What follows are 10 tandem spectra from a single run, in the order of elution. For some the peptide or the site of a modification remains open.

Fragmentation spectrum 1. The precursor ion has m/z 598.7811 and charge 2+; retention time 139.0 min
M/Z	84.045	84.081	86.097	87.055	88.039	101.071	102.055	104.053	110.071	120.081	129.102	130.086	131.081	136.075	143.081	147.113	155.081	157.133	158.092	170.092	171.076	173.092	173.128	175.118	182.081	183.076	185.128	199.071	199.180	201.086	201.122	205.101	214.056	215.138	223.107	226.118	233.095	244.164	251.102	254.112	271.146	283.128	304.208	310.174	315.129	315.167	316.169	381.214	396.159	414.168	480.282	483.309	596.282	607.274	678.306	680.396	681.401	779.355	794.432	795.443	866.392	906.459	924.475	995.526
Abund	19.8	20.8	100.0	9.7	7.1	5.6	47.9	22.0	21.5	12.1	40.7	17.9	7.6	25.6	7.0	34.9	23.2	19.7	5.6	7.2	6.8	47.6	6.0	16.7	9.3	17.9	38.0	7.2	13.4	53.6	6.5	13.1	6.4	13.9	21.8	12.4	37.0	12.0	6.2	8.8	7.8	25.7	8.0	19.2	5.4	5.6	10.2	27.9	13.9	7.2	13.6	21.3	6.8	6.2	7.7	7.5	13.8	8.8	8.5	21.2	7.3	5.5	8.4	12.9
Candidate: ESLSTAAEC[Carboxymethyl]VK via the M+1 peak - 0.90
Annotation: imm(E-H2O) 84.045 | imm(K-NH3) 84.081 | imm(L/I) 86.097 | a1 102.055 | y1-H2O 129.102 | y1-NH3 130.086 | y1 147.113 | b2-H2O 199.071 | y5 607.274 | y6 678.306 | y7 779.355 | y8 866.392

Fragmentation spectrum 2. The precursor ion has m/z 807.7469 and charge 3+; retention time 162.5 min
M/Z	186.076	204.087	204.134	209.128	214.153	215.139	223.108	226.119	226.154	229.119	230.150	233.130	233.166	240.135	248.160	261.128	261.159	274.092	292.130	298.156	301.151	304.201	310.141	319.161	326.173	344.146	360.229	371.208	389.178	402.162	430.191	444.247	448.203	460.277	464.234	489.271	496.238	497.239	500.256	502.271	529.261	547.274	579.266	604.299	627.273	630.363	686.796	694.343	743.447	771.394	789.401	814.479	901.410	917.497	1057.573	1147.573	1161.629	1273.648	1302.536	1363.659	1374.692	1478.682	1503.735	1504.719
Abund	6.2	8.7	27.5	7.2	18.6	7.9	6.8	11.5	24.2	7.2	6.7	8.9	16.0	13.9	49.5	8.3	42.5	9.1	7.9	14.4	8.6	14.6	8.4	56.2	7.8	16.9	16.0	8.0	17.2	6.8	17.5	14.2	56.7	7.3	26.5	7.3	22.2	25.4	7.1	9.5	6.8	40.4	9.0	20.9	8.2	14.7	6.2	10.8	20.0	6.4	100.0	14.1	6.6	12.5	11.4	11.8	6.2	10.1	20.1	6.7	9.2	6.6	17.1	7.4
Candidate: KPYQLIAQDSETEKPIDSETK via the M+1 peak - 0.99
Annotation: b2-NH3 209.128 | b2 226.154 | y2-H2O 230.150 | y2 248.160 | int PID 326.173 | b3-H2O 371.208 | int AQDS 402.162 | y4 464.234 | b4-NH3 500.256 | y5 579.266 | b5 630.363 | b6 743.447 | y7-H2O 771.394 | y7 789.401 | b7 814.479 | y8 917.497 | b9 1057.573 | y10 1147.573 | b11 1273.648 | y12 1363.659 | b12 1374.692 | y13 1478.682 | b13 1503.735

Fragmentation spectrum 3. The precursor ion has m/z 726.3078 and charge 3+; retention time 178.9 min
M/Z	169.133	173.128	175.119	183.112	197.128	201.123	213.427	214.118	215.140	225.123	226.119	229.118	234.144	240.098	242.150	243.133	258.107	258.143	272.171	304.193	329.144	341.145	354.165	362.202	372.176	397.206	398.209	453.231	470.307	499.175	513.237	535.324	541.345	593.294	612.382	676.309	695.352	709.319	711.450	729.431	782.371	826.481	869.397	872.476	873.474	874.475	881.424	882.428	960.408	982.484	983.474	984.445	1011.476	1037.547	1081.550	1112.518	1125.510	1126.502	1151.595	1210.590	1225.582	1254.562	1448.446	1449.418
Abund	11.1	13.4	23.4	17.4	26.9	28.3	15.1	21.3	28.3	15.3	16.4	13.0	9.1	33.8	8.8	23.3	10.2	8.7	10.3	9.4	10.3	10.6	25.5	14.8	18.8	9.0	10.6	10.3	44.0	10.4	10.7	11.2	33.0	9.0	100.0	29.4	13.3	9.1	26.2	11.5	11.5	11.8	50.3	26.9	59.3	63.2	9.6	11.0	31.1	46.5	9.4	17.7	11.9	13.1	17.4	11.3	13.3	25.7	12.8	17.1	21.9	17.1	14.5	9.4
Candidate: EQSGDYEC[Carboxymethyl]SASNDVAAPVVR with a sodium ion in place of a proton (+21.982 Da) (unlocalised) - 0.40 / something unlisted - 0.60
Annotation: y1 175.119 | b2-H2O 240.098 | int VAA 242.150 | b2 258.107 | y4 470.307 | b5-H2O 499.175 | y5 541.345 | y6 612.382 | y7 711.450 | y18++ 960.408 | b13-H2O 1448.446

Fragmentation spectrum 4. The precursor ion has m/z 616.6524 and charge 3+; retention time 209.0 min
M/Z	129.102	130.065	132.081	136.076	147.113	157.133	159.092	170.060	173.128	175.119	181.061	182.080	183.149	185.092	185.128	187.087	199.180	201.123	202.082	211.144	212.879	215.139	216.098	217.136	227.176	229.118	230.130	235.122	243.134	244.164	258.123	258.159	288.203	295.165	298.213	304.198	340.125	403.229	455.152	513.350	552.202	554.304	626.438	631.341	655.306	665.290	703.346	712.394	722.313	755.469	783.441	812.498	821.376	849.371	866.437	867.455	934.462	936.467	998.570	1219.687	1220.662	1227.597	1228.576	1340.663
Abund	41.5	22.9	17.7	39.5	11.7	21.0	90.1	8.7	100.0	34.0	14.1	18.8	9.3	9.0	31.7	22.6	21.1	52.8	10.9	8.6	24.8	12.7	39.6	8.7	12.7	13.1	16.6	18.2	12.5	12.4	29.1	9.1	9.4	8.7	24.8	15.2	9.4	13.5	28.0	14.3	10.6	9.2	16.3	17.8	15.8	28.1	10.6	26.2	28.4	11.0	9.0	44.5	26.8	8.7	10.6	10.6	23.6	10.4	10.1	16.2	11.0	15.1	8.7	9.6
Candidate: DSHDPLPSWGELLRPK via the M+1 peak - 0.99
Annotation: y1-H2O 129.102 | y1 147.113 | imm(W) 159.092 | y2 244.164 | b3 340.125 | b4 455.152 | y4 513.350 | b5 552.202 | y5 626.438 | b6 665.290 | y6 755.469 | y7 812.498 | a8 821.376 | b8 849.371 | y8 998.570

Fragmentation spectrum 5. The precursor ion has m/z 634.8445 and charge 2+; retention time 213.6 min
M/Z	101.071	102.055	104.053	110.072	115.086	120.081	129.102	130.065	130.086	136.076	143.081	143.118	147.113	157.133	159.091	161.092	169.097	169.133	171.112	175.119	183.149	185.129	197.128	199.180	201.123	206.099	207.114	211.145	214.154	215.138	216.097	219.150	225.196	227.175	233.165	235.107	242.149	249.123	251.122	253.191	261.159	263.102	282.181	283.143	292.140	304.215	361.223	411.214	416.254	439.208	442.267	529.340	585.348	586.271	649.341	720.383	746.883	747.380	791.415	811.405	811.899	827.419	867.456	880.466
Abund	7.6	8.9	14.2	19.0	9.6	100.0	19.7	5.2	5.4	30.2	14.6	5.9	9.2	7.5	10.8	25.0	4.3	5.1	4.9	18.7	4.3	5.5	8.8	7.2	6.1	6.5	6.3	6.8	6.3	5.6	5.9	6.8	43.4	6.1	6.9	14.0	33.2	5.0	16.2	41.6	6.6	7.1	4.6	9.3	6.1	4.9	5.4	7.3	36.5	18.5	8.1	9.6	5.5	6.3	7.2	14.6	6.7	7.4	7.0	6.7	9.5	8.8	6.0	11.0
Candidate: AGIFPGHFPLAAA - 0.35 / something unlisted - 0.65
Annotation: a2 101.071 | imm(H) 110.072 | imm(F) 120.081 | y2-H2O 143.081 | y2 161.092 | a3 214.154 | b3 242.149 | int PLA 282.181 | int PGH 292.140 | int FPGH 439.208 | y5 442.267 | int PGHFPL 649.341 | b8 827.419 | y9 880.466

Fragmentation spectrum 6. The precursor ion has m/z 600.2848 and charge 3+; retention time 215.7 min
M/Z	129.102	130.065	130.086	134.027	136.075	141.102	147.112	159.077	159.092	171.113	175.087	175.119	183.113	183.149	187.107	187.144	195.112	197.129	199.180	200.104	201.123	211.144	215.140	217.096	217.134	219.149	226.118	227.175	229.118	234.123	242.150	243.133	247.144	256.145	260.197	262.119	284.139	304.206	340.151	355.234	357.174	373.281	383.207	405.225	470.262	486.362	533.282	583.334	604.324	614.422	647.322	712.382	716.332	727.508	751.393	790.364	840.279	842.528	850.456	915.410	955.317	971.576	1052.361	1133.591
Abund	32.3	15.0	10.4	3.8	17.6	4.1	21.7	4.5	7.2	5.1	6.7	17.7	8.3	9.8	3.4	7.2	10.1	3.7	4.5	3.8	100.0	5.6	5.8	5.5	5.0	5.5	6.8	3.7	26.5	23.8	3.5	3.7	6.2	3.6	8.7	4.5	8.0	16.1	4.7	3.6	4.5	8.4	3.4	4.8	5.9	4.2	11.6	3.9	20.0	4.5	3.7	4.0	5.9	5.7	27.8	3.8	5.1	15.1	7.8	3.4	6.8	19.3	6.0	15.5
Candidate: NFC[Carboxymethyl]DKPWVFAQMVR - 0.99
Annotation: imm(W) 159.092 | y1 175.119 | a2 234.123 | b2 262.119 | int PWV 383.207 | y3 405.225 | y4 533.282 | y5 604.324 | y6 751.393 | y7 850.456 | y9 1133.591

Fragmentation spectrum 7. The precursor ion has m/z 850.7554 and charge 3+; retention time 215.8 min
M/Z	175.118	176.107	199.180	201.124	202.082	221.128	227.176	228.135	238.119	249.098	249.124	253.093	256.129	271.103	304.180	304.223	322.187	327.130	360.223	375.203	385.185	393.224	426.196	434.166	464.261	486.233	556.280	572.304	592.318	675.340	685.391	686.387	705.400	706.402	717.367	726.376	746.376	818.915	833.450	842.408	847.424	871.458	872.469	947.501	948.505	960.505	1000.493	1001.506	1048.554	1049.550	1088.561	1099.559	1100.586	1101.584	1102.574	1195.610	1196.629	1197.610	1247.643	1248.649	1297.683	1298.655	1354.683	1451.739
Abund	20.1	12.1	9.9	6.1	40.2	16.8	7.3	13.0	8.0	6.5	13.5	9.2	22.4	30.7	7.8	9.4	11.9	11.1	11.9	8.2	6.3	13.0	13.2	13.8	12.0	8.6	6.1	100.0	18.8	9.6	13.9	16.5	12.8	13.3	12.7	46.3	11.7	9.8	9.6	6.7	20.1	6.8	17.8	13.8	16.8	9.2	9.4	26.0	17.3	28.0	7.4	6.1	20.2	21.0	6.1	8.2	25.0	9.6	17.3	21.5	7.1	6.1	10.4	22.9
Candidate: FETLEPEM[Oxidation]NALAVQITAVNDTAR via the M+1 peak - 0.70 / FETLEPEM[Oxidation]N[Deamidated]ALAVQITAVNDTAR - 0.20
Deamidation and a 13C precursor both add about 1 Da.
Annotation for the first candidate: y1 175.118 | a2 249.124 | y6 675.340 | y13++ 686.387 | y7 746.376 | y8 847.424 | y9 960.505 | y10 1088.561

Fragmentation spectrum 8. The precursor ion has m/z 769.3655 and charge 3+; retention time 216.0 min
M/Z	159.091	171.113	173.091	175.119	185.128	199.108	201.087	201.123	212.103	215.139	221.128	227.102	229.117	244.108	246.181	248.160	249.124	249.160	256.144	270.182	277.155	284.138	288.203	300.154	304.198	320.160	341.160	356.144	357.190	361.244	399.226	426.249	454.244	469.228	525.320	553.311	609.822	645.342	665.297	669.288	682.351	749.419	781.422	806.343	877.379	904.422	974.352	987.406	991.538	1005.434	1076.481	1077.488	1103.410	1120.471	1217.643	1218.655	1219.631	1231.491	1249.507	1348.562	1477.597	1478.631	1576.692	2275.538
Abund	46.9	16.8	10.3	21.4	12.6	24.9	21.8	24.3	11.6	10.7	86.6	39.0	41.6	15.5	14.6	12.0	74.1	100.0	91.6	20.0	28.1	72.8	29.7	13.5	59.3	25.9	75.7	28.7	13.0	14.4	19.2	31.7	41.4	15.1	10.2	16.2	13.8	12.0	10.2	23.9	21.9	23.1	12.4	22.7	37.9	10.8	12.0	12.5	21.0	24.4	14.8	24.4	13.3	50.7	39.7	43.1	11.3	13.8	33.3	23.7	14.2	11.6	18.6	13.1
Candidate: LYPWGIVEVEN[Deamidated]QAHC[Carboxymethyl]DFVK - 0.98
Annotation: imm(W) 159.091 | y2 246.181 | a2 249.160 | int GIV 270.182 | b2 277.155 | int PWG 341.160 | int WGI 357.190 | int PWGI 454.244 | int PWGIV 553.311 | y5 669.288 | int PWGIVE 682.351 | y6 806.343 | y7 877.379 | y8 1005.434 | y9 1120.471 | y10-H2O 1231.491 | y10 1249.507 | y11 1348.562 | y12 1477.597 | y13 1576.692

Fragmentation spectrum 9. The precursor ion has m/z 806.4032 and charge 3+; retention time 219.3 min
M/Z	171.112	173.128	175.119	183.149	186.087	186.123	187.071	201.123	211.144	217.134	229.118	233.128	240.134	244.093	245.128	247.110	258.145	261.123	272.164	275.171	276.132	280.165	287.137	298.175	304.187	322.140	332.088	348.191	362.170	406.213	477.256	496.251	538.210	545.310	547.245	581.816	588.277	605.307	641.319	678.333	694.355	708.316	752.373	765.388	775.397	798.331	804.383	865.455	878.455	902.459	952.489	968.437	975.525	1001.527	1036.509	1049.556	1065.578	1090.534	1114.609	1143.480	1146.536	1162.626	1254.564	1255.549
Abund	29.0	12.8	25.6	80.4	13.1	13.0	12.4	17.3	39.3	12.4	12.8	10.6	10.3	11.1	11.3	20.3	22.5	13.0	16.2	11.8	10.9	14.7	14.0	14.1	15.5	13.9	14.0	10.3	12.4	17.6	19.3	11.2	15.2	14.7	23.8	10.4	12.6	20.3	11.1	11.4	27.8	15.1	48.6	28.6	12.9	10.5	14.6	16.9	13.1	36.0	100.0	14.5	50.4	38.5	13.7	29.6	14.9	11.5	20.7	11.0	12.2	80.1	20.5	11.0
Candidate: AVTGYTDPYTGQPISLFQAMQK via the M+1 peak - 0.99
Annotation: b2 171.112 | y2-NH3 258.145 | b3 272.164 | y2 275.171 | int PIS-H2O 280.165 | int TGQ 287.137 | int PIS 298.175 | int TGY 322.140 | int SLF 348.191 | int PYT 362.170 | y3 406.213 | y4 477.256 | y10++ 581.816 | y5-NH3 588.277 | y5 605.307 | b7 708.316 | y6 752.373 | y7 865.455 | y8 952.489 | b9 968.437 | y9 1065.578 | y10 1162.626 | b12 1254.564

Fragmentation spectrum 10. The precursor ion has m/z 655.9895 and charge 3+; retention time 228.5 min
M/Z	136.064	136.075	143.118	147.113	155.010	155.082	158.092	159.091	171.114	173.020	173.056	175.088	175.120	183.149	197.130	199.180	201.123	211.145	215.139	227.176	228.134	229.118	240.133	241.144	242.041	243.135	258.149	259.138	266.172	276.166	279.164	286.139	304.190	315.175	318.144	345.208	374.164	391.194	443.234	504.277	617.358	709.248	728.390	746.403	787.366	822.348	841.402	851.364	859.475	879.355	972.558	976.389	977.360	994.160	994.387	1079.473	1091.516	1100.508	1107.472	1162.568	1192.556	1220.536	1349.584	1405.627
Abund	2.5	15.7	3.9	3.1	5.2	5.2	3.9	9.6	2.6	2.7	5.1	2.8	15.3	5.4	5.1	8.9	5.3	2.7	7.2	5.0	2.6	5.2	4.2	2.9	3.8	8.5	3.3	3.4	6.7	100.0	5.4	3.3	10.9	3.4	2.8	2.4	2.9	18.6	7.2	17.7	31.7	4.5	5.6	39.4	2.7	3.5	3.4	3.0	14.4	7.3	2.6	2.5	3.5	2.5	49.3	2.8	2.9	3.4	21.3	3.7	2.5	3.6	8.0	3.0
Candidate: DGLNEAWADLLELIDTR + a sodium ion in place of a proton (+21.982 Da) (site open) - 0.90
Annotation: int GL-CO 143.118 | y1-NH3 158.092 | imm(W) 159.091 | int GL 171.114 | b2 173.056 | y1 175.120 | int LL-CO 199.180 | int ID-CO 201.123 | int LE-CO 215.139 | int LL 227.176 | int LN 228.134 | int ID 229.118 | int LE 243.135 | a3 258.149 | y2-NH3 259.138 | y2 276.166 | b3 286.139 | y3-NH3 374.164 | y3 391.194 | y4 504.277 | y5 617.358 | y6-H2O 728.390 | y6 746.403 | y7 859.475 | y8 972.558 | b9-H2O 976.389 | b9-NH3 977.360 | b9 994.387 | a10 1079.473 | b10 1107.472 | b12 1349.584

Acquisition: Species in the dataset: Callithrix jacchus and Mus musculus. The sample: health: normal; time: adult; extract: postsynaptic density fraction. The protease used was trypsin. Spectra were acquired by HCD fragmentation; the instrument was Q Exactive HF-X.